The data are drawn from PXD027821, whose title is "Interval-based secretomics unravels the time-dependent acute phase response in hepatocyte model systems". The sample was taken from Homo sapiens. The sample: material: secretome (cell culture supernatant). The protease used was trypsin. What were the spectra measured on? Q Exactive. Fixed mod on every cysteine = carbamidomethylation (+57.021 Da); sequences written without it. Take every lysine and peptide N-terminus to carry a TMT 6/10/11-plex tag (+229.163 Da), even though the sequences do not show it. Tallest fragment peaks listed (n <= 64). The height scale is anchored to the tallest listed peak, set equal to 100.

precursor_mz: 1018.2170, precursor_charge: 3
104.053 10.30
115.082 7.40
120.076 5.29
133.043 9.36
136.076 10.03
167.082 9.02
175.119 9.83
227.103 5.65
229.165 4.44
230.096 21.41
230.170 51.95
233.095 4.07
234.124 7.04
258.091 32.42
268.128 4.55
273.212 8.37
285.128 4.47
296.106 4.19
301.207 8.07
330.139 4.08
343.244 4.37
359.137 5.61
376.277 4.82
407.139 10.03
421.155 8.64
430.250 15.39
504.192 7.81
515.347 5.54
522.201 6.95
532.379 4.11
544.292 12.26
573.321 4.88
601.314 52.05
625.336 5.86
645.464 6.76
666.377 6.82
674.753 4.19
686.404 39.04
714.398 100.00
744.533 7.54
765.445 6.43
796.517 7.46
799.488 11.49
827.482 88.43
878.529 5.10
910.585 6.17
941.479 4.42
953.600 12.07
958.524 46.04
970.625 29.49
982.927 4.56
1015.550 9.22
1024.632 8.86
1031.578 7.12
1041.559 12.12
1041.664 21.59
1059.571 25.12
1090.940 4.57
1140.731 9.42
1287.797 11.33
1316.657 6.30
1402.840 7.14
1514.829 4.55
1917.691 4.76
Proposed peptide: AENGLLMTPCYTANFVAPEVLKR (prob. 0.99)
PTMs: only the fixed ones
Chemical formula: C131[13C]8H224N32[15N]2O38S2
Calculated monoisotopic mass: 3051.6291 Da
Matched intensity: 83%
Bonds covered: 17 of 22
Precursor neutral mass: 3051.629 Da
Order not shown by the fragments: P9-C10, Y11-N14, P18-E19
Peaks accounted for: 104.05 is imm. M, 133.04 is imm. C(cam), 136.08 is imm. Y, 175.12 is y1+, 227.10 is internal PE, 230.10 is internal PC-CO, 230.17 is tag ion, 233.10 is internal MT, 258.09 is internal PC, 273.21 is a1+, 301.21 is b1+, 359.14 is internal TPC, 421.16 is internal PCY, 430.25 is b2+, 515.35 is y2-NH3+, 522.20 is internal TPCY, 532.38 is y2+, 544.29 is b3+, 573.32 is a4+, 601.31 is b4+, 645.46 is y3+, 686.40 is a5+, 714.40 is b5+, 744.53 is y4+, 796.52 is internal PEVLK, 799.49 is a6+, 827.48 is b6+, 953.60 is y6-NH3+, 958.52 is b7+, 970.63 is y6+, 1024.63 is y7-NH3+, 1031.58 is a8+, 1041.56 is b8-H2O+, 1041.66 is y7+, 1059.57 is b8+, 1140.73 is y8+, 1287.80 is y9+, 1316.66 is b10+